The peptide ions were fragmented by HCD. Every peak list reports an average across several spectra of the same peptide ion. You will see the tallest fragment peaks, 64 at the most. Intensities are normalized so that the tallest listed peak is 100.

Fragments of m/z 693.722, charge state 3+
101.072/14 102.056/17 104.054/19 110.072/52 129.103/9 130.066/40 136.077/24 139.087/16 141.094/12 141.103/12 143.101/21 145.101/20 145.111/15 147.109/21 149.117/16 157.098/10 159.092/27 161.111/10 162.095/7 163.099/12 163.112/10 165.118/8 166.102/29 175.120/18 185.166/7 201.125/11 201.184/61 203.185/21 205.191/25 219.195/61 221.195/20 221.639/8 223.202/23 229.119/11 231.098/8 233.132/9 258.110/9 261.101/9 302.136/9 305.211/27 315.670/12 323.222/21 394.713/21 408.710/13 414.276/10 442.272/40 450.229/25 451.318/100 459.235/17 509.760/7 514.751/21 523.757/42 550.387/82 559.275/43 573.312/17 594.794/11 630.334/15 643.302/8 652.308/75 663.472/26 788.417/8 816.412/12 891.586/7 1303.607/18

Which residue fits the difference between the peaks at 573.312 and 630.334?
Peak-to-peak difference 57.022; matches glycine (G), residue mass 57.021.

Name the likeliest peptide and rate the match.
[iTRAQ8plex]-HMGWTEAADLIVK[iTRAQ8plex] (firm)

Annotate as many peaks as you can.
imm. E at 102.056 | imm. M at 104.054 | imm. H at 110.072 | imm. W at 159.092 | internal DL-CO at 201.125 | b1 2+ at 221.639 | internal DL at 229.119 | internal TE at 231.098 | internal AAD at 258.110 | internal TEA at 302.136 | whole tag at 305.211 | b3 2+ at 315.670 | b4 2+ at 408.710 | a1 at 414.276 | b1 at 442.272 | b5-H2O 2+ at 450.229 | y1 at 451.318 | b5 2+ at 459.235 | b6-H2O 2+ at 514.751 | b6 2+ at 523.757 | y2 at 550.387 | b7 2+ at 559.275 | b2 at 573.312 | b8 2+ at 594.794 | b3 at 630.334 | b9-H2O 2+ at 643.302 | b9 2+ at 652.308 | y3 at 663.472 | a4 at 788.417 | b4 at 816.412 | y5 at 891.586 | b9 at 1303.607

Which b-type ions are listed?
b1, b2, b3, b4, b5, b6, b7, b8 and b9.

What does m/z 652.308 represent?
That peak, m/z 652.308, is b9 2+: the first 9 residues (HMGWTEAAD), charge 2+.

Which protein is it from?
Isocitrate dehydrogenase [NADP] (icd, P08200), residues 366 to 378.